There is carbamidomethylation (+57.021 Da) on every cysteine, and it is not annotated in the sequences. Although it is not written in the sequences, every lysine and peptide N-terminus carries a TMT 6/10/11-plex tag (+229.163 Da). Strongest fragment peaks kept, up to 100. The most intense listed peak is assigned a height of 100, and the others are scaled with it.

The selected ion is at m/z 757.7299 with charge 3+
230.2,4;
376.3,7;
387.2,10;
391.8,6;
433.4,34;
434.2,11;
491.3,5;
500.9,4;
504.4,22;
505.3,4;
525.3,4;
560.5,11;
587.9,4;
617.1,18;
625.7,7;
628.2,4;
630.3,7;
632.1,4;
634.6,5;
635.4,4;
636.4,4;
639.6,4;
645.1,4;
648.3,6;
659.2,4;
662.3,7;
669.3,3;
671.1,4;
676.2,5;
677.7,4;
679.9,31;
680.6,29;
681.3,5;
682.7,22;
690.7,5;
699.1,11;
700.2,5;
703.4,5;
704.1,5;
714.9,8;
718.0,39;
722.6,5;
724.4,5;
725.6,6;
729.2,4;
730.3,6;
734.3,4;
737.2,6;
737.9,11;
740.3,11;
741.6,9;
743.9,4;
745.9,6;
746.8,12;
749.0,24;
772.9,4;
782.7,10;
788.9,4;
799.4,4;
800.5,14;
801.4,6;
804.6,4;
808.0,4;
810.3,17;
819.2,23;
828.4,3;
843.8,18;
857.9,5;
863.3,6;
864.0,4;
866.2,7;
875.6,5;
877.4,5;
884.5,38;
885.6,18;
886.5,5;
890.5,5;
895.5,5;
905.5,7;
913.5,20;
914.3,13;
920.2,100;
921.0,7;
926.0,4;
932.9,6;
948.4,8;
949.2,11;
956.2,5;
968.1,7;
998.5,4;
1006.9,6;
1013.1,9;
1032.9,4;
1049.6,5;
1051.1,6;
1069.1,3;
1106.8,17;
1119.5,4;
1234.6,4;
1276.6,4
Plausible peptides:
1) ILQDEQYLMASDMAGK (very likely, 90%)
Elemental formula: C93[13C]8H165N21[15N]2O31S2
Mass error: -0.6 ppm
Intensity explained: 39%
Bonds covered: 9 of 15
Measured neutral mass: 2270.168 Da
Identified fragments:
376.3: y1
433.4: y2
434.2: y2 13C
504.4: y3
505.3: y3 13C
560.5: b7++
617.1: b8++
682.7: b9++
718.0: b10++
722.6: y11++
800.5: a5
810.3: b12-H2O++
819.2: b12++
828.4: b5
884.5: b13++
920.2: b14++
948.4: b15++

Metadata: The analysed material came from Homo sapiens. Sample details: fraction: 5. Proteins were subjected to digestion with trypsin. Measured on Orbitrap Fusion Lumos (CID). Expect fragment mass errors of up to 0.5 m/z.